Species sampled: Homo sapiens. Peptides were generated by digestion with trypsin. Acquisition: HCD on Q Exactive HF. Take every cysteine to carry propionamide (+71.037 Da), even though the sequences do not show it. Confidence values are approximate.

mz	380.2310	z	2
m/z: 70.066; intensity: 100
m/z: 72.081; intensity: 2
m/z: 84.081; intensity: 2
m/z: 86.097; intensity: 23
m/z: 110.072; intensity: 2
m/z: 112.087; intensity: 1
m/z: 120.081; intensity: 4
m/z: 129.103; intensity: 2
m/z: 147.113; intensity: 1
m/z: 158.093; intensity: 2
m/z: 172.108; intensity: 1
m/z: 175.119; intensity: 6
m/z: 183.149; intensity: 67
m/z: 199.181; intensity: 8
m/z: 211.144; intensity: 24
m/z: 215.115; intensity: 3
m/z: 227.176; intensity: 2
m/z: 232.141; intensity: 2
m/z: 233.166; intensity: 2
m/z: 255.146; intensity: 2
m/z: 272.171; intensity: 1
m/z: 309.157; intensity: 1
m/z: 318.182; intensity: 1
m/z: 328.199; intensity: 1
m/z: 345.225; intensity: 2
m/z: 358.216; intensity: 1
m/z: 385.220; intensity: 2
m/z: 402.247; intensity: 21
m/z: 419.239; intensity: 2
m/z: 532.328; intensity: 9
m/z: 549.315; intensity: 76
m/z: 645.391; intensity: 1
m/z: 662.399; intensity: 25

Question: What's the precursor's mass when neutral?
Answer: (m/z − 1.00728) × 2 = 758.447 Da.

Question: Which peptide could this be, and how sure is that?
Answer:
* PLFGLGR, probability 99%

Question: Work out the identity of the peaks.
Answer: 70.066 imm(P) | 86.097 imm(L/I) | 112.087 imm(R-NH3) | 120.081 imm(F) | 158.093 y(1)-NH3 | 175.119 y(1) | 183.149 a(2) | 211.144 b(2) | 215.115 y(2)-NH3 | 232.141 y(2) | 318.182 internal-LFG | 328.199 y(3)-NH3 | 345.225 y(3) | 358.216 b(3) | 385.220 y(4)-NH3 | 402.247 y(4) | 549.315 y(5) | 662.399 y(6)